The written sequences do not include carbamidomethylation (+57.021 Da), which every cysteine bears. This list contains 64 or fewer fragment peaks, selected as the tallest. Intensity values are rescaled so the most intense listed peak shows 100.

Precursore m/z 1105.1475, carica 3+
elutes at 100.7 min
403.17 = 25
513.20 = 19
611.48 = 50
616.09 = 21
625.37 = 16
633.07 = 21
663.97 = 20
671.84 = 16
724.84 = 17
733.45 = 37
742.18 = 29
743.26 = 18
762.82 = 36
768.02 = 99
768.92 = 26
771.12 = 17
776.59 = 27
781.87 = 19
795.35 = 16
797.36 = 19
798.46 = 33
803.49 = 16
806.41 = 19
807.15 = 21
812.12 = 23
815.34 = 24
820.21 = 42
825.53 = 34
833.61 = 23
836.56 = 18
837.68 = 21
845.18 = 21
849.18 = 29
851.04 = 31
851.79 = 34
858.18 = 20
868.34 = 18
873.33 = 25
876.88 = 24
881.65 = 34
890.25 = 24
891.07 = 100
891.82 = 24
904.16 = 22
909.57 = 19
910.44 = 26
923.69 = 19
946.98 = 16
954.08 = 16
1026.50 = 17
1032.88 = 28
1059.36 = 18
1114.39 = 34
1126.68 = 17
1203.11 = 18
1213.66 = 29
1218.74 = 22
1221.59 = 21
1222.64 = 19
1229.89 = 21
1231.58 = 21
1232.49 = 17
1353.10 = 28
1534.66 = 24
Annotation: y7+ = 797.36, y8+ = 910.44, y9++ = 513.20, y11+ = 1221.59, y11++ = 611.48, y14+ = 1534.66, y14++ = 768.02, y16++ = 881.65, b11+ = 1231.58, b13++ = 733.45, b16++ = 890.25, b25++ = 1353.10, b10-H2O+ = 1114.39, a4+ = 403.17, y11+ isotope = 1222.64, b11+ isotope = 1232.49
Interpretation: N[Deamidated]GEENKDDDNVFSSNLPSEPVDISTAM[Oxidation]SER 65% or NGEEN[Deamidated]KDDDNVFSSNLPSEPVDISTAM[Oxidation]SER 10% or NGEENKDDDN[Deamidated]VFSSNLPSEPVDISTAM[Oxidation]SER 10%
The doubt is over which residue is modified.
From protein: Protein SON (SON, P18583)
Taxon: Homo sapiens
Measured neutral mass: 3312.421 Da

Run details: Origin (species): Homo sapiens. Sample details: strain: HEK293 Flp-In T-REx; material: centrosome-nucleus complexes; extract: streptavidin pull-down (BioID). The protease here was trypsin. Recorded with CID fragmentation (instrument: Orbitrap Fusion). The fragment scans are low resolution (about ±0.5 m/z).